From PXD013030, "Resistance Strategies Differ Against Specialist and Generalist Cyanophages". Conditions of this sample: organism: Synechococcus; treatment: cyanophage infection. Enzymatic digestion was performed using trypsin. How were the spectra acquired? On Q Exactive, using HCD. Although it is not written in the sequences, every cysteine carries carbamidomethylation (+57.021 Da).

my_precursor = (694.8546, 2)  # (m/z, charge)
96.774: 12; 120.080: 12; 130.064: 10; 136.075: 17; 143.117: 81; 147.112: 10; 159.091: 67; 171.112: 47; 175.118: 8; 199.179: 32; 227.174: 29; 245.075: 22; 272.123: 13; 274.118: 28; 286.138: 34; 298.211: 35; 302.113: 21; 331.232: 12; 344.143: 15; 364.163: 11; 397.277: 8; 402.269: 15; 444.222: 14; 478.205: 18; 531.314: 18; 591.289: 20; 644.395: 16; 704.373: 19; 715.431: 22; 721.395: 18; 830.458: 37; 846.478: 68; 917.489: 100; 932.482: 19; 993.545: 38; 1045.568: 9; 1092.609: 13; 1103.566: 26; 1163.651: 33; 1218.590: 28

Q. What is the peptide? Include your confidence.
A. GLDWSDAIEAALK
Estimated probability: 0.99
Also possible: nothing close

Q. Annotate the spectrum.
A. a2 143.117, y1 147.112, immonium W 159.091, b2 171.112, int(EAA) 272.123, int(WS) 274.118, b3 286.138, int(DW) 302.113, y3 331.232, y4 402.269, y5 531.314, y6 644.395, y7 715.431, y8 830.458, y9 917.489, y10 1103.566, y11 1218.590
Apparently also in the isolation window: IIAVFPTLVFGGR/2 at m/z 695.42, with y1 175.118, b2 227.174, b3 298.211, b4 397.277, y8 846.478, y9 993.545, y10 1092.609, y11 1163.651